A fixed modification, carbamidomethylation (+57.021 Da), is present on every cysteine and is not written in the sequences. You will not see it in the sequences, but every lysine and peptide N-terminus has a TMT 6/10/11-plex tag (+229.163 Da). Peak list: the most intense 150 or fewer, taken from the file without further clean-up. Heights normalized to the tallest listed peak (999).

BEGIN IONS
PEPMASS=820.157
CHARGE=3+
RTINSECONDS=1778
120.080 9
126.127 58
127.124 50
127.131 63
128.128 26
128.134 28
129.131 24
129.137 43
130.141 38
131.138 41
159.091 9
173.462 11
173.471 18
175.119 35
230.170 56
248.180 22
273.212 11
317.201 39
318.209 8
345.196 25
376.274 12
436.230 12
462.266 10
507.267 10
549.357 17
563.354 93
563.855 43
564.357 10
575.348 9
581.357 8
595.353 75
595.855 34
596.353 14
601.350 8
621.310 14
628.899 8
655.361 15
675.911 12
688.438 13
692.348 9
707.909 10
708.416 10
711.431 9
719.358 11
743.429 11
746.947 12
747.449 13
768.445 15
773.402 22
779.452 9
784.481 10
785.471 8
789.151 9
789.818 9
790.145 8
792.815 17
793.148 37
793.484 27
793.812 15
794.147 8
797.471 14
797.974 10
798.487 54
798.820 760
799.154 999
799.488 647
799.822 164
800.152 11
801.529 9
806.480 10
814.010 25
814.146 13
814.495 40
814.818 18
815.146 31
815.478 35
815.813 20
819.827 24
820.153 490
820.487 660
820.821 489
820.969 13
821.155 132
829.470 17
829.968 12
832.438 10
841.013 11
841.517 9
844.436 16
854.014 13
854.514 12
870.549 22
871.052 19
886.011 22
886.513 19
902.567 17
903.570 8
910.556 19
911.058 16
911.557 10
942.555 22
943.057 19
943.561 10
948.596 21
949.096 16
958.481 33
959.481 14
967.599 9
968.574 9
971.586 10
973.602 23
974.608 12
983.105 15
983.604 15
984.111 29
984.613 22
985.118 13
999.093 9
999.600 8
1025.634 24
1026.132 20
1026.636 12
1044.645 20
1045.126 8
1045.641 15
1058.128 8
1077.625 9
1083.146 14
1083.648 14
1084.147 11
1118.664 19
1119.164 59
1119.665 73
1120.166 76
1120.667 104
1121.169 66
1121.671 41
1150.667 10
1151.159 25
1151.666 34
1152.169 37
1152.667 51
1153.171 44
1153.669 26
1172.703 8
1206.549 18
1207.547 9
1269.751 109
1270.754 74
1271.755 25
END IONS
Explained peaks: 175.119 y1 +R, 462.266 y4 +SSI, 575.348 y5 +I, 688.438 y6 +L, 902.567 y8 +TI, 973.602 y9 +A, 1044.645 y10 +A, 1172.703 y11 +Q, 1269.751 y12 +P, 814.010 y13 2+ +K, 870.549 y14 2+ +L, 948.596 y16 2+ +GV, 984.111 y17 2+ +A, 345.196 b1 +D, 719.358 b5, 832.438 b6 +L, 595.353 b7 2+ +K, 707.909 b9 2+ +PQ, 743.429 b10 2+ +A, 829.470 b12 2+ +AT, 886.011 b13 2+ +I, 942.555 b14 2+ +L, 999.093 b15 2+ +I, 655.361 b5-CH4SO, 768.445 b6-CH4SO, 1077.625 b17-NH3 2+, 317.201 a1, 798.820 prec-CH4SO 3+, 814.146 prec-H2O 3+, 820.153 prec 3+, 230.170 tag ion, 126.127 tag reporter, 127.124 tag reporter, 127.131 tag reporter, 128.128 tag reporter, 128.134 tag reporter, 129.131 tag reporter, 129.137 tag reporter, 130.141 tag reporter, 131.138 tag reporter, 595.855 b7 2+ 13C, 596.353 b7 2+ 13C2, 708.416 b9 2+ 13C, 799.154 prec-CH4SO 3+ 13C, 799.488 prec-CH4SO 3+ 13C2, 799.822 prec-CH4SO 3+ 13C3, 820.487 prec 3+ 13C, 820.821 prec 3+ 13C2, 821.155 prec 3+ 13C3, 829.968 b12 2+ 13C, 871.052 y14 2+ 13C, 886.513 b13 2+ 13C, 903.570 y8 13C, 943.057 b14 2+ 13C, 943.561 b14 2+ 13C2, 949.096 y16 2+ 13C, 974.608 y9 13C, 984.613 y17 2+ 13C, 985.118 y17 2+ 13C2, 999.600 b15 2+ 13C, 1045.641 y10 13C, 1270.754 y12 13C, 1271.755 y12 13C2
Top hit: DM(ox)AGVLKPQAATILISSIR
Confidence in the match: probable, 90%
Lower-ranked matches: none
Modified residues: oxidation on M2
Chemical formula: C103[13C]8H194N26[15N]2O31S
Monoisotopic mass: 2457.4395 Da
Cleavages seen: 15 of 18
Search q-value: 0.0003
Observed mass: 2457.449 Da
Order not shown by the fragments: G4-V5, S16-I18

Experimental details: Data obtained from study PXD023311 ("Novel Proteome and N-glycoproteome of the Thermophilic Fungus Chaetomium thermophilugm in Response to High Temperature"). In terms of species, the sample is from Thermochaetoides thermophila. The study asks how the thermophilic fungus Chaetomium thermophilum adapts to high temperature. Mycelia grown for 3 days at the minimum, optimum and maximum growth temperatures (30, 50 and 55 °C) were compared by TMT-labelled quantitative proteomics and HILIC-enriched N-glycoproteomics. The sample: strain: CGMCC 3.17990; material: mycelium; medium: CCM medium; time: 3 days growth; temperature: 30, 50 and 55 °C mixed in one TMT set; fraction: 12. Proteins were cut into peptides with trypsin. Tandem mass spectra were obtained on Q Exactive Plus by means of HCD fragmentation.